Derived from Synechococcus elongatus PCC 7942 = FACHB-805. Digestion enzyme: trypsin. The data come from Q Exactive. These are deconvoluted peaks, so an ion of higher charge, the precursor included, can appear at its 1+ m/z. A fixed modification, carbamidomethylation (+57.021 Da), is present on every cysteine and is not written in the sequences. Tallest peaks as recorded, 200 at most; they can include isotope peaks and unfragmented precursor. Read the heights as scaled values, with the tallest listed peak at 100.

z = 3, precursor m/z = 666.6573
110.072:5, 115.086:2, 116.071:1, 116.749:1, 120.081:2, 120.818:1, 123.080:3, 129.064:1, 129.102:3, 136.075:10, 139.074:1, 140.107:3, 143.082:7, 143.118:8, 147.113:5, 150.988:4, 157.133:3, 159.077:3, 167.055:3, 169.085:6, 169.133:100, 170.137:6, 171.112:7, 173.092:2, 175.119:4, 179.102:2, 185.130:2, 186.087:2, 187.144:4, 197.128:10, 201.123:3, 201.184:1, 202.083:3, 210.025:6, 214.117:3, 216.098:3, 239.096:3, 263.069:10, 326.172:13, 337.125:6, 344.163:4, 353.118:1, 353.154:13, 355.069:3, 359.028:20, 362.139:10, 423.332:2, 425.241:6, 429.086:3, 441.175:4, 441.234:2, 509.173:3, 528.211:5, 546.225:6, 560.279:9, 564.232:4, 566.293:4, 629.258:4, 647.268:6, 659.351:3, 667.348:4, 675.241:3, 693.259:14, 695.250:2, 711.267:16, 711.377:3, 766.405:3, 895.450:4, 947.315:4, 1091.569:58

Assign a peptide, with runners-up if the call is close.
M(ox)DVTTM(ox)PVPVEVTNAYAK (prob. 99%)

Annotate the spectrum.
129.102 is y1-H2O; 136.075 is immonium Y; 147.113 is y1; 201.123 is y2-NH3; 263.069 is b2; 326.172 is PVE internal; 344.163 is M(ox)PV internal; 362.139 is b3; 425.241 is VPVE internal; 546.225 is b5-H2O; 564.232 is b5; 566.293 is y5; 647.268 is b6-CH4SO; 693.259 is b6-H2O; 711.267 is b6; 766.405 is y7; 895.450 is y8; 1091.569 is y10

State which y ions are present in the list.
y1, y5, y7, y8 and y10.

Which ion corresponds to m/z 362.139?
The m/z 362.139 peak is b3, meaning the first 3 residues (MDV), charge 1+.

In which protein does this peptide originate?
Band 7 protein (SEA0026, Q54705), residues 99 to 116.